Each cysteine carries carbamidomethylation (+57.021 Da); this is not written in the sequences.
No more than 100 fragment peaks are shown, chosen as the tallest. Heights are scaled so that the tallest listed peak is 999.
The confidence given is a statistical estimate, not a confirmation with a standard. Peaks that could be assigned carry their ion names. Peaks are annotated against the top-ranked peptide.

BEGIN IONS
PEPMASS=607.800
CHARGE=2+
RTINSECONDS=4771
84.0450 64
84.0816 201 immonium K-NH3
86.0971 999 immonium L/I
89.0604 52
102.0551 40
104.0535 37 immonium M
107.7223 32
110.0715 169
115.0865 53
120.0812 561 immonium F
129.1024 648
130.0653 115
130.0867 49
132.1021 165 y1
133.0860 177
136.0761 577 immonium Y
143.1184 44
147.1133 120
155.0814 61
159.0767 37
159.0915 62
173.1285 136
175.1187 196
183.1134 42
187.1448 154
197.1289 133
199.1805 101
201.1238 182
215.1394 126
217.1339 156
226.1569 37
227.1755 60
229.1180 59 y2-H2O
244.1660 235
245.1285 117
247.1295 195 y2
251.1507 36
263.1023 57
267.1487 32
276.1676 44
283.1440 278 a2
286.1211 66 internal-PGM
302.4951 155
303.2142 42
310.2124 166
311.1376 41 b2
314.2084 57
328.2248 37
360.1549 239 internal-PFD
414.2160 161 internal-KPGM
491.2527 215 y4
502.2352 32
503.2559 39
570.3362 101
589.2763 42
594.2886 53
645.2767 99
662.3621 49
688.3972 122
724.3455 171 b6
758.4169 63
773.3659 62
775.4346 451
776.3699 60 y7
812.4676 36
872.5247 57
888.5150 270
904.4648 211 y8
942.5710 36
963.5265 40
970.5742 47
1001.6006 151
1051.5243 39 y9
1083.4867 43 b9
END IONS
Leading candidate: YFKPGMPFDL, likely, 80%

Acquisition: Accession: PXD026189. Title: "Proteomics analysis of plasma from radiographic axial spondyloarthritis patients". The specimen is from Homo sapiens. Recorded for this sample: material: depleted plasma; treatment: adalimumab; clinical group: axial spondyloarthritis, responder. The proteins underwent trypsin digestion. Measured on Q Exactive HF.